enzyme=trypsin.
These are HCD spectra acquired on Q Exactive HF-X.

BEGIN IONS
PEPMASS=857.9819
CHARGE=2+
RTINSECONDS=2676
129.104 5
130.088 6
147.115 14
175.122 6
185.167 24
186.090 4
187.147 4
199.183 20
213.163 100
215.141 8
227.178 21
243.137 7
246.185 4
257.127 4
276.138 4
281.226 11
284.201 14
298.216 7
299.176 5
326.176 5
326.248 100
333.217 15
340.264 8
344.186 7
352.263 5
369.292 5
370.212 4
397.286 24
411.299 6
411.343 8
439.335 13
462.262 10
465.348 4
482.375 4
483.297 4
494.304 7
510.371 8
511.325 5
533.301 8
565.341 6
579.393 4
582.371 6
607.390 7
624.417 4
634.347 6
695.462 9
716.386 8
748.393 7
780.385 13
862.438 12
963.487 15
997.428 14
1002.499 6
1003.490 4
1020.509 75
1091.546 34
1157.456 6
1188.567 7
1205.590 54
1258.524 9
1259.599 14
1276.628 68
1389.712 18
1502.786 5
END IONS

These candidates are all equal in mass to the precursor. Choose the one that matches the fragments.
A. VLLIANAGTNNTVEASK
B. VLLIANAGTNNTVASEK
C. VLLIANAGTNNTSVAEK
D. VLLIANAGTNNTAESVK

D

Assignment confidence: almost certain
Explained peaks: b2 = 213.163, b3 = 326.248, y10 = 1020.509, y13 = 1276.628, y12 = 1205.590, y11 = 1091.546, a2 = 185.167, LL internal = 227.178, LL-CO internal = 199.183, y14 = 1389.712, y9 = 963.487, y3 = 333.217, y1 = 147.115, y13-NH3 = 1259.599, b4 = 439.335, y8 = 862.438, y4 = 462.262, b5 = 510.371, LLI internal = 340.264, y5 = 533.301, y12-NH3 = 1188.567, y7 = 748.393, LIA internal = 298.216, b6-NH3 = 607.390, LLIA internal = 411.299, y6 = 634.347, y10-H2O = 1002.499, y1-NH3 = 130.088, IAN internal = 299.176, y1-H2O = 129.104, y10-NH3 = 1003.490, a5 = 482.375, IANA internal = 370.212, b6 = 624.417, ANA internal = 257.127, AN internal = 186.090, y2 = 246.185